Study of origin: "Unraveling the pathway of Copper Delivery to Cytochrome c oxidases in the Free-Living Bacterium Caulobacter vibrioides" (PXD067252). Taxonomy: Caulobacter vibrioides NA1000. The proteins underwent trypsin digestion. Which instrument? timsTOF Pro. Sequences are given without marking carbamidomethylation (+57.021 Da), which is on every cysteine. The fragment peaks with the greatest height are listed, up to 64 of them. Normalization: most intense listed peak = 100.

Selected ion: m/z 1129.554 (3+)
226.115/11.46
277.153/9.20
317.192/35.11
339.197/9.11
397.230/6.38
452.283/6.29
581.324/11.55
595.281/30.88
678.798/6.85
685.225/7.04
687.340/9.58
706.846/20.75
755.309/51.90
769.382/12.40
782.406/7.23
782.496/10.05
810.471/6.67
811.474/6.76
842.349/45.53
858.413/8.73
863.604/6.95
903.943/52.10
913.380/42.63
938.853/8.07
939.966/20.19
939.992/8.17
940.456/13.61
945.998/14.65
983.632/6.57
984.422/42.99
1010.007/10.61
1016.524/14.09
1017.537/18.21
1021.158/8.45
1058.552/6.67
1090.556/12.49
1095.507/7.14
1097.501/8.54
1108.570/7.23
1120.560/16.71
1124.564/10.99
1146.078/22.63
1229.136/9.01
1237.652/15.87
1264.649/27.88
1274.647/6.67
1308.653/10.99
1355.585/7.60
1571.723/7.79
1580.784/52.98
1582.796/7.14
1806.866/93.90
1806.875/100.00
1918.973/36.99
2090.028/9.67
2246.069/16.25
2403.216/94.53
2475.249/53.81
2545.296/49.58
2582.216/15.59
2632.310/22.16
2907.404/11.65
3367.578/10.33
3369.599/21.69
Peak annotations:
317.19 y3 +AAR
595.28 y5 +DY
755.31 y6 +C
842.35 y7 +S
913.38 y8 +A
984.42 y9 +A
1097.50 y10 +L
1355.59 y12 +EE
1806.87 y16
903.94 y16 2+
1580.78 b14
1918.97 b17 +PQL
1016.52 b18 2+ +I
2403.22 b21 +EEL
1237.65 b22 2+ +A
2545.30 b23 +A
2632.31 b24 +S
2907.40 b26 +CD
1571.72 y28-NH3 2+
1229.14 b22-NH3 2+
1264.65 b23-NH3 2+
452.28 internal-PQLI
581.32 internal-PQLIE
Top candidate: NLTPYHQVVEDNVAPQLIEELAASCDYAAR
Estimated confidence: 90%
Not ruled out: none in contention
Modified residues: only the fixed ones; Chemical formula: C147H228N40O50S; Monoisotopic mass: 3385.6249 Da; Explained intensity: 57%; Cleavages seen: 11 of 29; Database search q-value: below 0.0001; Organism: Caulobacter vibrioides; Stretches of unproven order: N1-A14, P15-L17, A28-R30